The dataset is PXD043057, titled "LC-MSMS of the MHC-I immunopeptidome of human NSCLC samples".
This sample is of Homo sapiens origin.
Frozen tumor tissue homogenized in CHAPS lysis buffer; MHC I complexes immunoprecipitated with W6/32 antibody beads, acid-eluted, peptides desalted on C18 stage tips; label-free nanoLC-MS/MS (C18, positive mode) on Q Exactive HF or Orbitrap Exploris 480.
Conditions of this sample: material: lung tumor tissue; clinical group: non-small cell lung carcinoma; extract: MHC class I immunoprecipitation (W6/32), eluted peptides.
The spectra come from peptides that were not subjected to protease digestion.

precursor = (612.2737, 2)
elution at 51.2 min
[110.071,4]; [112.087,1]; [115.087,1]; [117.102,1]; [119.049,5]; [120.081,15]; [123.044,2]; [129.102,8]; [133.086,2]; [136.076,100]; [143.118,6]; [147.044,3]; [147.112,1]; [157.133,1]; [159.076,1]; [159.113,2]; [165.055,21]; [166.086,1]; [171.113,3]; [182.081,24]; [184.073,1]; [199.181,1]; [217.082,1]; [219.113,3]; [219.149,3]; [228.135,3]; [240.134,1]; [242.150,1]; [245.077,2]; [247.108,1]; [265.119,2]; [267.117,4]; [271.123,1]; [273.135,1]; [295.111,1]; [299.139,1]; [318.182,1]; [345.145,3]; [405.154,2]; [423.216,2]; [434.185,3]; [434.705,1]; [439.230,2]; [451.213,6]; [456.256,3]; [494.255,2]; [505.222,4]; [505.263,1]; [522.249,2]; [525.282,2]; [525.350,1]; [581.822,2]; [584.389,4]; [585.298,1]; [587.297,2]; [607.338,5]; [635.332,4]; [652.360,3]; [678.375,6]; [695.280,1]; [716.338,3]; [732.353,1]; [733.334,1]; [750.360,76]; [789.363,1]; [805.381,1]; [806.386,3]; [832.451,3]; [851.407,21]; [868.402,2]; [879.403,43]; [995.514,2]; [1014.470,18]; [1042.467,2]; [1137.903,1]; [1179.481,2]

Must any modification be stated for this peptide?
No, there is none to report.

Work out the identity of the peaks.
  182.081 y1 +Y
  345.145 y2 +Y
  295.111 b2 +YM
  451.213 b3 +R
  522.249 b4 +A
  635.332 b5 +L
  750.360 b6 +D
  879.403 b7 +E
  1042.467 b8 +Y
  434.185 b3-NH3
  505.222 b4-NH3
  732.353 b6-H2O
  733.334 b6-NH3
  267.117 a2
  423.216 a3
  494.255 a4
  607.338 a5
  851.407 a7
  1014.470 a8
  217.082 int DE-CO
  245.077 int DE
  456.256 int RALD
  112.087 immonium R-NH3
  136.076 immonium Y

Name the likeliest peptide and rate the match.
YMRALDEYY
Reliability: very strong

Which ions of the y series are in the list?
y1 and y2.